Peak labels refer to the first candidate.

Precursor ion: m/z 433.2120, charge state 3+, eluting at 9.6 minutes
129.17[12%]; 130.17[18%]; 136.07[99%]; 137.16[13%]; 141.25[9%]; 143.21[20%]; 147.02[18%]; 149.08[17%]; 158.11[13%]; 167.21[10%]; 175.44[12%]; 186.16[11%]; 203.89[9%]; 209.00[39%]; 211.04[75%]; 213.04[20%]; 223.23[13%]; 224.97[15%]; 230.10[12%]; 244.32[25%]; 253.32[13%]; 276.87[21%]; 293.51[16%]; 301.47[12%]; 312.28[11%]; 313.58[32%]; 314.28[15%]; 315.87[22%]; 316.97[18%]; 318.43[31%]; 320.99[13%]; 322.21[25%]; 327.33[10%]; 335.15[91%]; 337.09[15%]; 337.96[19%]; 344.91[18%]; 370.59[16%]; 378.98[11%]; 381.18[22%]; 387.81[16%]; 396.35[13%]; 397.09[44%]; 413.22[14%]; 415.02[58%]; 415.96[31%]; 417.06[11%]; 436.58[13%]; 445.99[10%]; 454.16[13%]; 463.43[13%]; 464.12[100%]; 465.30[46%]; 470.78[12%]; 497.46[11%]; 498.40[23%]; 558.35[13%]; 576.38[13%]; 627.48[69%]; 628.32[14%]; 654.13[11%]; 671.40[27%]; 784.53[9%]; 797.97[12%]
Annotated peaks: y2 335.15; y3 464.12; y4 627.48; y5^2 370.59; b2^2 129.17; b5 558.35; b6 671.40; y1-NH3 158.11; immonium Y 136.07; y4+i 628.32
Assignment: KKDEGLYEC[Carbamidomethyl]R
Match confidence: 99%
PTMs: carbamidomethylation on C9; Theoretical neutral mass: 1296.6132 Da; Matched intensity: 30%; Source protein: V-set and transmembrane domain-containing protein 2A (VSTM2A, Q8TAG5); Residues whose order the peaks leave open: D3-G5, C9-R10

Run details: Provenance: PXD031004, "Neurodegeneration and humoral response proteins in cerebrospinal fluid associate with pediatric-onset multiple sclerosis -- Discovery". The sample was taken from Homo sapiens. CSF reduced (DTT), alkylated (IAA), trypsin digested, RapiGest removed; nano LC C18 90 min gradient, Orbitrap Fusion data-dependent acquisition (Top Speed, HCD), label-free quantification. Proteolytic enzyme: trypsin. Run on Orbitrap Fusion. MS2 resolution: low (0.5 m/z tolerance).